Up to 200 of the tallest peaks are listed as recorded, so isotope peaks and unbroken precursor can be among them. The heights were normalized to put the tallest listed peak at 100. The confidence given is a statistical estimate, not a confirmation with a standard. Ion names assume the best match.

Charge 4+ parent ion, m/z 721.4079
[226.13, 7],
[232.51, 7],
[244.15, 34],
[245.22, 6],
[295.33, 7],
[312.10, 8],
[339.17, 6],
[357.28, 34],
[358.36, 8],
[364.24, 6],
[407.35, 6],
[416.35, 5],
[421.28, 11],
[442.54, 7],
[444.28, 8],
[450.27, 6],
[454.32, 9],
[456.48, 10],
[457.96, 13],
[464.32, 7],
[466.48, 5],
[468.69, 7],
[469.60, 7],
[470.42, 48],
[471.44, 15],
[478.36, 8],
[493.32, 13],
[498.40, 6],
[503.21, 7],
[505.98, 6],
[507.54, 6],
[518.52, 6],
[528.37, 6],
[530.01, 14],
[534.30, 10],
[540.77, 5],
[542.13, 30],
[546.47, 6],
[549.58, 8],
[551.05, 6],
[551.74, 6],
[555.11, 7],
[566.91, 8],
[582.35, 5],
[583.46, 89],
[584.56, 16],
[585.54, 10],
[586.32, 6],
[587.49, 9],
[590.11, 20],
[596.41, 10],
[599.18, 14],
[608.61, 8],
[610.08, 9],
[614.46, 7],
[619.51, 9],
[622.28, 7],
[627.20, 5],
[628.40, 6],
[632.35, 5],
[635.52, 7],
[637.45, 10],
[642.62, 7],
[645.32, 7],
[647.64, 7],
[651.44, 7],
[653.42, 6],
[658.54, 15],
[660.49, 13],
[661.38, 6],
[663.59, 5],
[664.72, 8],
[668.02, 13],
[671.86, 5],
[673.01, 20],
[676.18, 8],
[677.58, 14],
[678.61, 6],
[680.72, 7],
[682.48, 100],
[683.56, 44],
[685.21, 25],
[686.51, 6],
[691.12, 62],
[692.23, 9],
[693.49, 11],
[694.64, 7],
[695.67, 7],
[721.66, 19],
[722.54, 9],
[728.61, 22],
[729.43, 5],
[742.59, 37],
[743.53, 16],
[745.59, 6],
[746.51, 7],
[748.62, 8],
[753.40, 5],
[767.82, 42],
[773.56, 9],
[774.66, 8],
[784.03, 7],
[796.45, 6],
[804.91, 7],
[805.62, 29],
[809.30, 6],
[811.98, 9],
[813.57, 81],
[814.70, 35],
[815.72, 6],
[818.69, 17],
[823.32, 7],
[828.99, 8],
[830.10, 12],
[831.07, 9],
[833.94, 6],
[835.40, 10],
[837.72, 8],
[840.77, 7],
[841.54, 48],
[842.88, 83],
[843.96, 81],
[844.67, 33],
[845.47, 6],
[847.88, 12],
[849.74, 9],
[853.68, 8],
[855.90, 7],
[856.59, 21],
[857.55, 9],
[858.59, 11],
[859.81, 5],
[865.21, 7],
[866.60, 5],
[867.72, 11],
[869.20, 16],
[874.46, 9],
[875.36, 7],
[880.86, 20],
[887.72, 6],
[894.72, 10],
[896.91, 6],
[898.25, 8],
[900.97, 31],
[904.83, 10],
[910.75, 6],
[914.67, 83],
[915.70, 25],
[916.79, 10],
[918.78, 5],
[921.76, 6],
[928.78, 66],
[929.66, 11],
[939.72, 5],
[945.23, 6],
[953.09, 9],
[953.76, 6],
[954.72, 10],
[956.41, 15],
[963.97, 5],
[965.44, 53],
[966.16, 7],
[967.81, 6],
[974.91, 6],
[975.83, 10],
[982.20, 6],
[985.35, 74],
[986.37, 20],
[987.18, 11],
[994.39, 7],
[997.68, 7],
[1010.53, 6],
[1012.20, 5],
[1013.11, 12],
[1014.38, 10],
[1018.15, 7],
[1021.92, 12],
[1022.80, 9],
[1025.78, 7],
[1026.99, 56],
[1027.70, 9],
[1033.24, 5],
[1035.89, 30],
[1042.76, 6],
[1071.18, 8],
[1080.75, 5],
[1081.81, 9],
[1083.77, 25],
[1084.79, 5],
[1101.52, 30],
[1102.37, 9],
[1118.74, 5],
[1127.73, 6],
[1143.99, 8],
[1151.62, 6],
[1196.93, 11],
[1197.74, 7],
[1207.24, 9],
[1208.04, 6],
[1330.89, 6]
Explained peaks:
  244.15 y2 +PK
  357.28 y3 +L
  470.42 y4 +I
  583.46 y5 +L
  682.48 y6 +V
  813.57 y7 +M
  914.67 y8 +T
  457.96 y8^2+
  1027.70 y9 +I
  900.97 y16^2+
  965.44 y17^2+ +E
  1021.92 y18^2+ +L
  1071.18 y19^2+ +V
  614.46 b6
  841.54 b8 +QV
  421.28 b8^2+
  928.78 b17^2+
  985.35 b18^2+ +I
  1035.89 b19^2+ +T
  691.12 b19^3+
  767.82 b21^3+ +MV
  1207.24 b22^2+ +L
  842.88 b23^3+ +I
  358.36 y3 iso1
  471.44 y4 iso1
  584.56 y5 iso1
  683.56 y6 iso1
  814.70 y7 iso1
  915.70 y8 iso1
ID: RVAEGTQVLELPFKGDDITMVLILPK [near certain, 99%]
Calculated monoisotopic mass: 2881.5987 Da
Bonds covered: 13 of 25
Neutral mass: 2881.602 Da

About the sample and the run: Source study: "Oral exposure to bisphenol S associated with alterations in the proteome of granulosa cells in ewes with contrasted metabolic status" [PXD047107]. This sample is of Ovis aries origin. Experimental condition: strain: Ile-de-France; material: granulosa cells from preovulatory follicles; fraction: gel band 1. For digestion, trypsin was used. Acquisition was done on LTQ Orbitrap Velos. The fragment scans are low resolution (about ±0.5 m/z).